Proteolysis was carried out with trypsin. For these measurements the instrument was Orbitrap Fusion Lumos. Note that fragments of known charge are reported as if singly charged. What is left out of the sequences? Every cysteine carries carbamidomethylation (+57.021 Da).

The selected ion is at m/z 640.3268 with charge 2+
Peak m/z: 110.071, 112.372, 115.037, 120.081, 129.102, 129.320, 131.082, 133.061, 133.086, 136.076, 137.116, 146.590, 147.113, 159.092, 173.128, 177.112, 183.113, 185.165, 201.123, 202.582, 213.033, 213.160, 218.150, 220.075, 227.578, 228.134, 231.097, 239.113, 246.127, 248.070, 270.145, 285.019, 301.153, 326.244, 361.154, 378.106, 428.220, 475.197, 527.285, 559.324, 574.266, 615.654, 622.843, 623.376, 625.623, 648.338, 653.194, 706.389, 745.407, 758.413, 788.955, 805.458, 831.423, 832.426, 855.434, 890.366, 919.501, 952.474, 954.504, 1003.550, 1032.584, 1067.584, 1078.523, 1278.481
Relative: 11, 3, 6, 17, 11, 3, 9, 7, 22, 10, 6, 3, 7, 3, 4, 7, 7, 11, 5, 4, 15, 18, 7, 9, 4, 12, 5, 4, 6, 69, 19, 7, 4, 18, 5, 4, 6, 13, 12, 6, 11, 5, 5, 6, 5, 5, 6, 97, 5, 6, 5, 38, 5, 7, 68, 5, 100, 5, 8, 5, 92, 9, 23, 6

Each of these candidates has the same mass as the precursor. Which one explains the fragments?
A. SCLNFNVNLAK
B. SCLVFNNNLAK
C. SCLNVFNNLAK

C, SCLNVFNNLAK.

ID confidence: 99%
Peaks accounted for: 120.081 is imm F | 129.102 is y1-H2O | 147.113 is y1 | 201.123 is y2-NH3 | 218.150 is y2 | 220.075 is a2 | 228.134 is internal LN | 248.070 is b2 | 361.154 is b3 | 475.197 is b4 | 559.324 is y5 | 574.266 is b5 | 706.389 is y6 | 805.458 is y7 | 919.501 is y8 | 1032.584 is y9